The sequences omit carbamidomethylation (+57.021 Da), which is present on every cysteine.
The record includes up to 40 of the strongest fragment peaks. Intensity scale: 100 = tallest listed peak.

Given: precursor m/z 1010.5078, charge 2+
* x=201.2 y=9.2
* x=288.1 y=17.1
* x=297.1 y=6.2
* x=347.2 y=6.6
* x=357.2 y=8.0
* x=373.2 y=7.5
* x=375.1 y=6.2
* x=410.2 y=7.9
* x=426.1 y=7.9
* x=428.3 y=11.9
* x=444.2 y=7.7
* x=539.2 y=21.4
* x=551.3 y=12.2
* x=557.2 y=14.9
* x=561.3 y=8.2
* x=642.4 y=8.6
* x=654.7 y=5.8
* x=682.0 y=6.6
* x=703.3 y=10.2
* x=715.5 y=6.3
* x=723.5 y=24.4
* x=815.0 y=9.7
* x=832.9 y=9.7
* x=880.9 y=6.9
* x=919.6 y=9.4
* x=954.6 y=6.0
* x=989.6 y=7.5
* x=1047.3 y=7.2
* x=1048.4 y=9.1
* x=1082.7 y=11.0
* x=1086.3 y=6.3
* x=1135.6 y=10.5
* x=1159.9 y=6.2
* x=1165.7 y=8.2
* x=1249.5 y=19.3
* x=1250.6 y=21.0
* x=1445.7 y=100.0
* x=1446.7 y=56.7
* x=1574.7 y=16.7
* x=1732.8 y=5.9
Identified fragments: y5 at 561.3; y7 at 703.3; y9 at 919.6; y10 at 1048.4; y11 at 1135.6; y12 at 1249.5; y14 at 1445.7; y14²⁺ at 723.5; y15 at 1574.7; y17 at 1732.8; b3 at 288.1; b4 at 375.1; b4-H2O at 357.2; b5-H2O at 428.3; b6-H2O at 557.2; b10-H2O at 954.6; y14+i at 1446.7
Sequence: SSISAEPVNSESEAATLSLK - near certain
PTMs: none; Elemental formula: C84H142N22O35; Monoisotopic mass: 2019.0008 Da; Mass error: +0.1 ppm; Share of listed intensity explained: 62%; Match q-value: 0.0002

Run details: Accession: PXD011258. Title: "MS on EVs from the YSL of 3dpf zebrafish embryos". Sample: Danio rerio. Conditions of this sample: material: extracellular vesicles. The digest was prepared with trypsin. Tandem mass spectra were obtained on LTQ Orbitrap by means of HCD fragmentation. Fragment tolerance: 0.5 m/z.